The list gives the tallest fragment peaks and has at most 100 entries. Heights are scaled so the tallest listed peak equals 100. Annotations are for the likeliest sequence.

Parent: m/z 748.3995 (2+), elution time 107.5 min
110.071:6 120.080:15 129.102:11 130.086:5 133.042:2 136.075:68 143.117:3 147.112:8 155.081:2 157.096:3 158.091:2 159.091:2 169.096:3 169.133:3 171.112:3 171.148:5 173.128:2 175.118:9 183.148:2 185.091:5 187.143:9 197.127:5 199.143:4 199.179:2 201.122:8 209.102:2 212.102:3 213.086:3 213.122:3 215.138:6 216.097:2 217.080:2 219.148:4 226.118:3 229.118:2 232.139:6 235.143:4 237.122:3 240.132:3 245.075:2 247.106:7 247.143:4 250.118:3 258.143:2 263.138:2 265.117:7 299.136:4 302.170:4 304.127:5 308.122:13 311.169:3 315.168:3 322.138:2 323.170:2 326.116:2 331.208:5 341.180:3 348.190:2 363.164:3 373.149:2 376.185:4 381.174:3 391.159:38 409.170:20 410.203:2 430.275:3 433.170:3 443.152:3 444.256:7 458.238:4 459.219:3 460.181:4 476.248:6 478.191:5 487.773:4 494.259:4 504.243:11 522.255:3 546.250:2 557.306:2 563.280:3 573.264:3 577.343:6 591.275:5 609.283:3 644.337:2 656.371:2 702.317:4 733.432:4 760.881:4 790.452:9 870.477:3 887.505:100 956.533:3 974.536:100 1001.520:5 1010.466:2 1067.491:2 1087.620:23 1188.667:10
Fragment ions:
  175.118 y1 +R
  232.139 y2 +G
  331.208 y3 +V
  430.275 y4 +V
  577.343 y5 +F
  733.432 y7 +GV
  790.452 y8 +G
  887.505 y9 +P
  444.256 y9++
  974.536 y10 +S
  487.773 y10++
  1087.620 y11 +I
  1188.667 y12 +T
  308.122 b3 +SGY
  409.170 b4 +T
  522.255 b5 +I
  609.283 b6 +S
  158.091 y1-NH3
  870.477 y9-NH3
  956.533 y10-H2O
  391.159 b4-H2O
  504.243 b5-H2O
  591.275 b6-H2O
  381.174 a4
  494.259 a5
  129.102 internal-GV-CO
  155.081 internal-PG
  157.096 internal-GV
  171.148 internal-VV-CO
  173.128 internal-IS-CO
  185.091 internal-SP
  187.143 internal-TI-CO
  197.127 internal-TI-H2O
  199.143 internal-VV
  201.122 internal-IS
  212.102 internal-PGG
  215.138 internal-TI
  219.148 internal-VF-CO
  237.122 internal-YT-CO
  247.106 internal-YT-H2O
  247.143 internal-VF
  265.117 internal-YT
  299.136 internal-SPGG
  302.170 internal-TIS
  304.127 internal-GYT-H2O
  311.169 internal-PGGV
  322.138 internal-GYT
  458.238 internal-PGGVF
  557.306 internal-PGGVFV
  120.080 imm(F)
  136.075 imm(Y)
Suggested sequence: SGYTISPGGVFVVGR (prob. 0.99)
Modified residues: none; Elemental formula: C68H106N18O20; Monoisotopic mass: 1494.7831 Da; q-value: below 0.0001; Protein match: Carbonic anhydrase 6 (CA6, A0A671TLP4); Protein positions: 451-465

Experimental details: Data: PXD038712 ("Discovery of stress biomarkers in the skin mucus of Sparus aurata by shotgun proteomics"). The biological material was derived from Sparus aurata. The sample: material: skin mucus; treatment: hypoxia. Cleavage enzyme: trypsin. Data acquired on Q Exactive.